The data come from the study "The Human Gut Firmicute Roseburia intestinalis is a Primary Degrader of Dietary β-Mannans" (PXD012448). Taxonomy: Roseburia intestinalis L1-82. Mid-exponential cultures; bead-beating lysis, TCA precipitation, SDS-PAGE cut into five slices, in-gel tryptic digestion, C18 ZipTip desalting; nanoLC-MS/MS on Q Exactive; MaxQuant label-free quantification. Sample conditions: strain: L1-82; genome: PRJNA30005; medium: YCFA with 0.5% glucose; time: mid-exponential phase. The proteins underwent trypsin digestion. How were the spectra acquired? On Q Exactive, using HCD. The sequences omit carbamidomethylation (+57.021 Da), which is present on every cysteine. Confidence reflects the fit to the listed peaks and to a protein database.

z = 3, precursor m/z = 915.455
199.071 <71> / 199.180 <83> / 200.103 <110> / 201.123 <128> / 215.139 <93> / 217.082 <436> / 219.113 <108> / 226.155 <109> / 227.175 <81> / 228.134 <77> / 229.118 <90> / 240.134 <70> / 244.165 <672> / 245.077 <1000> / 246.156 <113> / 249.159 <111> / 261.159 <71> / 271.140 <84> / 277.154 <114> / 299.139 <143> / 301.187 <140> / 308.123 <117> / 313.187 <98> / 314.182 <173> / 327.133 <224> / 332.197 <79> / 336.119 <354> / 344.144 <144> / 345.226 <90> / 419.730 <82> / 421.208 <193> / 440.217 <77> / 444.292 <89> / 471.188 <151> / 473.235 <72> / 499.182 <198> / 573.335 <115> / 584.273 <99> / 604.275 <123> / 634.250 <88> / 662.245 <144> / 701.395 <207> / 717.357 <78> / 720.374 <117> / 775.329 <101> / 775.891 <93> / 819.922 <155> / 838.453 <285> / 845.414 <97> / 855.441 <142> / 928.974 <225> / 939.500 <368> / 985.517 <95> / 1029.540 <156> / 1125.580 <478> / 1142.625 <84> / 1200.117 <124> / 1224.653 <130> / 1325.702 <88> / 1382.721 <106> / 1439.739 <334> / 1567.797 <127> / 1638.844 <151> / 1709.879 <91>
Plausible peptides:
* IN[Deamidated]GYYYLFAAQGGTVWTHQEVVAR [very likely]
Modified residues: deamidation on N2
Chemical formula: C128H182N32O36
Source protein: Beta-xylosidase (xynB_2, C7GHZ8)
Precursor neutral mass: 2743.343 Da
What each peak is:
m/z 201.123: a2
m/z 229.118: b2
m/z 246.156: y2
m/z 271.140: internal AAQ
m/z 332.197: internal LFA
m/z 336.119: internal N[Deamidated]GY
m/z 345.226: y3
m/z 419.730: y7²⁺
m/z 440.217: internal YYL
m/z 444.292: y4
m/z 499.182: internal N[Deamidated]GYY
m/z 573.335: y5
m/z 701.395: y6
m/z 720.374: y13²⁺
m/z 775.329: b6
m/z 775.891: y14-NH3²⁺
m/z 819.922: y15²⁺
m/z 838.453: y7
m/z 855.441: y16²⁺
m/z 928.974: y17²⁺
m/z 939.500: y8
m/z 985.517: y18²⁺
m/z 1125.580: y9
m/z 1224.653: y10
m/z 1325.702: y11
m/z 1382.721: y12
m/z 1439.739: y13
m/z 1567.797: y14
m/z 1638.844: y15
m/z 1709.879: y16